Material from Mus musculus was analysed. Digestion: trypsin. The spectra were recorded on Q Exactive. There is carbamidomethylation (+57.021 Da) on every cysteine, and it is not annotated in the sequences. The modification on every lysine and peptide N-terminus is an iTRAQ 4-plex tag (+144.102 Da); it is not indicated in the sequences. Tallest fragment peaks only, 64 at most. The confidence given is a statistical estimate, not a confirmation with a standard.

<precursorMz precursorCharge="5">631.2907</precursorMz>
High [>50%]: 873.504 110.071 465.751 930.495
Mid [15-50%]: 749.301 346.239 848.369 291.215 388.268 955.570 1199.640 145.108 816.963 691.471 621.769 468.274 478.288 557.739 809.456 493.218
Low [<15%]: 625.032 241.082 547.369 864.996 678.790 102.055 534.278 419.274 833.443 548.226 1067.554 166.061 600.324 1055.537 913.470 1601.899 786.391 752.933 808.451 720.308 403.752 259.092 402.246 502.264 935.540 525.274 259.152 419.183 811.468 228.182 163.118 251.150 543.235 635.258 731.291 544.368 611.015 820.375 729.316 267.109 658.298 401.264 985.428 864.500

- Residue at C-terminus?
  Lysine, K.

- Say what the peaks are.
  291.215 y1 +K, 388.268 y2 +P, 544.368 y3 +R, 833.443 y5 +CE, 930.495 y6 +P, 465.751 y6 2+, 1067.554 y7 +H, 534.278 y7 2+, 259.152 b1 +N, 419.183 b2 +C, 548.226 b3 +E, 635.258 b4 +S, 749.301 b5 +N, 848.369 b6 +V, 985.428 b7 +H, 493.218 b7 2+, 557.739 b8 2+ +E, 621.769 b9 2+ +Q, 678.790 b10 2+ +N, 729.316 b11 2+ +T, 913.470 y6-NH3, 525.274 y7-H2O 2+, 731.291 b5-H2O, 720.308 b11-H2O 2+, 820.375 a6, 241.082 int. EE-H2O, 251.150 int. IH, 259.092 int. EE, 267.109 int. HE, 543.235 int. PCER, 102.055 Imm-E, 110.071 Imm-H, 145.108 intact tag

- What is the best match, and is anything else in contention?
  NCESNVHEQNTQEEEIHPCERPK [0.99]